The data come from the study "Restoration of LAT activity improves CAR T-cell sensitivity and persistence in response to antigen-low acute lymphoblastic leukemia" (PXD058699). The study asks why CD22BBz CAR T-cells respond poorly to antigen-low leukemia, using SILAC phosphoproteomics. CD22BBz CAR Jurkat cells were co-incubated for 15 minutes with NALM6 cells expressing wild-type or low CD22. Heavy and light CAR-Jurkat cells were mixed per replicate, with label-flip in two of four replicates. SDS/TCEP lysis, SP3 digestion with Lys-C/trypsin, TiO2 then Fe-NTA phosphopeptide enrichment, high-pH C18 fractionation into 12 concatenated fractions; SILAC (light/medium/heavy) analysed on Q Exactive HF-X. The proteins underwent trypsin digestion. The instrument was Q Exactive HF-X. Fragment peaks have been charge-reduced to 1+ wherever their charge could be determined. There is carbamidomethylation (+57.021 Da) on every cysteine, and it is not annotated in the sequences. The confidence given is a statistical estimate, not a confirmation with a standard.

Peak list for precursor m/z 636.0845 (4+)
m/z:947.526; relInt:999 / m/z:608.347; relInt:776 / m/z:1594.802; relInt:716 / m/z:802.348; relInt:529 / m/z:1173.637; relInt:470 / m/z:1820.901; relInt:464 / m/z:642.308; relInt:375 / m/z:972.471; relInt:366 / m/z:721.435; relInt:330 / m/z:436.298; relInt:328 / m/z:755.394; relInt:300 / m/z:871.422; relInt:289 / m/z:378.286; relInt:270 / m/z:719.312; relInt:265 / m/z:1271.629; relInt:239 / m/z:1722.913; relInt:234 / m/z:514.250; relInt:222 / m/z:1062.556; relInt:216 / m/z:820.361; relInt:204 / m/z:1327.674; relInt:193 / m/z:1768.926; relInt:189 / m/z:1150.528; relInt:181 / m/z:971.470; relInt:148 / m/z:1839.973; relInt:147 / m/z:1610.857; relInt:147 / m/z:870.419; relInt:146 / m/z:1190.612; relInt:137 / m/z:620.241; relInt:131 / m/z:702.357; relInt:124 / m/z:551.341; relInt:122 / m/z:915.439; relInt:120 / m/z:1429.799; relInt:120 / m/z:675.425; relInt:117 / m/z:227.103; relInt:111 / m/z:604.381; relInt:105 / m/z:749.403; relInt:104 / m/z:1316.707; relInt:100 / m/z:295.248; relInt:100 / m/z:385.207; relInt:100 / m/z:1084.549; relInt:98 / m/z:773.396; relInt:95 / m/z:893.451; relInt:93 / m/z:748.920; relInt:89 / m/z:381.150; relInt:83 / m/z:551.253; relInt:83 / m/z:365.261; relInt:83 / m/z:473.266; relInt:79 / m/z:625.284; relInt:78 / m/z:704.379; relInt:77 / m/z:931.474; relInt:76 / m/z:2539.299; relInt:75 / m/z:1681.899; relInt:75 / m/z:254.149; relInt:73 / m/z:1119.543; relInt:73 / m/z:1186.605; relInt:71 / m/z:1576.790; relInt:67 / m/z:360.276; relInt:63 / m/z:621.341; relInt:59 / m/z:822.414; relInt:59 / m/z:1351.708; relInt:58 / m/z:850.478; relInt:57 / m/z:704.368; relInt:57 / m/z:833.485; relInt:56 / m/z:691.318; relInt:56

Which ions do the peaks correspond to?
947.526 y9, 608.347 y6, 1594.802 b14, 1820.901 b16, 721.435 y7, 436.298 y4, 755.394 b6-H2O, 378.286 b3-H3PO4, 1722.913 b16-H3PO4, 1062.556 y10, 1327.674 y12, 1768.926 y17, 1839.973 y18, 1610.857 y15, 1190.612 y11, 702.357 b5, 675.425 b6-H3PO4, 227.103 internal-PE, 604.381 b5-H3PO4, 749.403 y14²⁺, 295.248 b2, 1084.549 b10-NH3, 773.396 b6, 748.920 b14-H3PO4²⁺, 381.150 internal-HQD, 365.261 y3, 931.474 b8, 1681.899 y16, 1576.790 b14-H2O, 1351.708 b12, 850.478 y8, 833.485 b8-H3PO4

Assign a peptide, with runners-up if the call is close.
R(+6.02)K(+4.03)T(+79.97)PEASAIGLHQDPELGDAALR(+6.02)
Match confidence: near certain
Close rivals: none